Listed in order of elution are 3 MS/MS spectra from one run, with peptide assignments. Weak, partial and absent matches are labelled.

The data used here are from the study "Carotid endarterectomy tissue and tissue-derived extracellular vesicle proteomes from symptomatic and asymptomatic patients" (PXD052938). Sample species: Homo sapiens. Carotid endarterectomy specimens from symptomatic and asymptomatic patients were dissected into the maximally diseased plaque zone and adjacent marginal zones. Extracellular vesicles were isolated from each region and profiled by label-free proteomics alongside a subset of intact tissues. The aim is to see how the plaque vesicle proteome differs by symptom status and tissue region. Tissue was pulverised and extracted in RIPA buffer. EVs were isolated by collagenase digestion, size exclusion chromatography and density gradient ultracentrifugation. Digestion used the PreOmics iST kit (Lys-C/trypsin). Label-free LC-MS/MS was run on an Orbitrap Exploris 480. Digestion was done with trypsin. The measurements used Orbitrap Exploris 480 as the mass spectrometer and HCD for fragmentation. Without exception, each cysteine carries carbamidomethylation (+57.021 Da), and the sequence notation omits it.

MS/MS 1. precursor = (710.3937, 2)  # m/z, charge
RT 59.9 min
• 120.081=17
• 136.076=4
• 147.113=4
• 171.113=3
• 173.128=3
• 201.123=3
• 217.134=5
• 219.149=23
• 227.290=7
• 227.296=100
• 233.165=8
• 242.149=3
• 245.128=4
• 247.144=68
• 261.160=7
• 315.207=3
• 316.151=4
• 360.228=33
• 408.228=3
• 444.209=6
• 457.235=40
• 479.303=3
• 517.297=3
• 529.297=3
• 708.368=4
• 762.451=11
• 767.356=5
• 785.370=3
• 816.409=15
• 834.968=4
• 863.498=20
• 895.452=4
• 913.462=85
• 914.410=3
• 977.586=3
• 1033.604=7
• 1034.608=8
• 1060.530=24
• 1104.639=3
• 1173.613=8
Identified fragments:
762.451 y6
863.498 y7
1033.604 y9
1104.639 y10
201.123 b2
316.151 b3
444.209 b5
173.128 a2
120.081 Imm-F
1034.608 y9 M+1
Peptide call: LSDAGITP[Oxidation]LFLTR
Confidence in the match: 35%
Neutral mass: 1418.773 Da

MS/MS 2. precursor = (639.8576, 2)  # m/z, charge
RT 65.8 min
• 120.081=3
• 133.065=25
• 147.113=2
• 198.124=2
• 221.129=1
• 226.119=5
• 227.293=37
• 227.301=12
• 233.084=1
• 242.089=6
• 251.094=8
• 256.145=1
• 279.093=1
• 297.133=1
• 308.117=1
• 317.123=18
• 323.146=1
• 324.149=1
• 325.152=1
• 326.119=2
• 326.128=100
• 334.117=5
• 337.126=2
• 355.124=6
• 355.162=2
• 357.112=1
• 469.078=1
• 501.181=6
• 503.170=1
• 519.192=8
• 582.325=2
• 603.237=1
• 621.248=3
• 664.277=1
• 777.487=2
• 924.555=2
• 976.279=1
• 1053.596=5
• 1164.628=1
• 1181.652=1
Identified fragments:
147.113 y1
777.487 y7
924.555 y8
1053.596 y9
1181.652 y10
226.119 b2
355.162 b3
1164.628 y10-NH3
582.325 y10-H2O++
198.124 a2
120.081 Imm-F
Peptide call: PQEFTIVAFVK
Confidence in the match: 85%
Precursor error: -1.0 ppm; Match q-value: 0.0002; Protein: Apolipoprotein B-100 (APOB, P04114); Neutral mass: 1277.701 Da

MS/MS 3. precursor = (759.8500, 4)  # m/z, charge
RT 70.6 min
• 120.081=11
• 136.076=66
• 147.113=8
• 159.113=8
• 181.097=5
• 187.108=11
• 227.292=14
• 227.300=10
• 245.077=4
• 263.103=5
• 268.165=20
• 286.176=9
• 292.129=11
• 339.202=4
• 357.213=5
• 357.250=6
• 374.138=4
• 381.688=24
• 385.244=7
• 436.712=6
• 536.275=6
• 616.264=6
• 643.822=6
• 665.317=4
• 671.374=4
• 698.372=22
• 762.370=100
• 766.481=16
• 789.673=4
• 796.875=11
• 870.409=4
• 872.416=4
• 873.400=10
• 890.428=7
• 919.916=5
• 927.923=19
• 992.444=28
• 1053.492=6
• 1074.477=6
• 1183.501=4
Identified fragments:
147.113 y1
536.275 y4
665.317 y5
762.370 y6
381.688 y6++
890.428 y7
1053.492 y8
1183.501 y20++
187.108 b2
286.176 b3
385.244 b4
671.374 b7
698.372 y6-CH4SO
872.416 y7-H2O
873.400 y7-NH3
436.712 y7-H2O++
268.165 b3-H2O
159.113 a2
357.250 a4
245.077 internal DE
263.103 internal FD
292.129 internal YQ
357.213 internal SVVA
374.138 internal PEM[Oxidation]
616.264 internal PEM[Oxidation]LE
120.081 Imm-F
136.076 Imm-Y
Peptide call: VSVVANTPSGPVEAFDFDEYQPEM[Oxidation]LEK + a sodium ion in place of a proton (+21.982 Da) (site open)
Confidence in the match: 40%
Neutral mass: 3035.371 Da